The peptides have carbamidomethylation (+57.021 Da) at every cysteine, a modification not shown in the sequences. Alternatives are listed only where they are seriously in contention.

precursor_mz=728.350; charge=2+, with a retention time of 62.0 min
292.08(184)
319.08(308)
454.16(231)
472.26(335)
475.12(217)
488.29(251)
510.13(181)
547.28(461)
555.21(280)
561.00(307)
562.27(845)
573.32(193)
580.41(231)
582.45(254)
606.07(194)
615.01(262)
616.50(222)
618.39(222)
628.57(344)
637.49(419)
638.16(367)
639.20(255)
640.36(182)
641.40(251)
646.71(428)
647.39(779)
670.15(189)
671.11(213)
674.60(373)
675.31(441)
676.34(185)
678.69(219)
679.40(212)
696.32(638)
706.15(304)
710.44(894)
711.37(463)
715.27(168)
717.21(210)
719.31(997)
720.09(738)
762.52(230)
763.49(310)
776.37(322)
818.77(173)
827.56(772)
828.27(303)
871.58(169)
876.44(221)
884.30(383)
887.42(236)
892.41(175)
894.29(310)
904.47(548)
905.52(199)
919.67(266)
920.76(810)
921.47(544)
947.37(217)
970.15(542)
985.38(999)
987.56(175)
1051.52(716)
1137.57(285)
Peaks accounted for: [(292.08, "b3"), (319.08, "y2"), (475.12, "y4"), (562.27, "y5"), (618.39, "y11^2+"), (675.31, "y6"), (676.34, "y6 iso1"), (719.31, "precursor-H2O^2+"), (776.37, "y7"), (876.44, "b8-H2O"), (887.42, "y8-NH3"), (894.29, "b8"), (904.47, "y8"), (905.52, "y8 iso1"), (1051.52, "y9"), (1137.57, "b11")]
ID: YGALM[Oxidation]QTISGVHY
Probability correct: 0.99
PTMs: oxidation on M5
Formula: C65H98N16O20S
Theoretical neutral mass: 1454.6864 Da
Intensity explained: 27%
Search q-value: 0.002
Protein match: Glutamate--cysteine ligase (gshA, Q8X900)
Measured neutral mass: 1454.685 Da
Specificity: one end was not made by the enzyme
Residues whose order the peaks leave open: Y1-G2, G10-V11, H12-Y13

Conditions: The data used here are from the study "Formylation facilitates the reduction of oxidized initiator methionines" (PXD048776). The sample material stems from Escherichia coli. Recorded for this sample: method: C18 nanoLC, Orbitrap Fusion Lumos, positive mode, DDA CID. Peptides were generated by digestion with trypsin. Fragmentation by CID. Fragment tolerance: 0.5 m/z.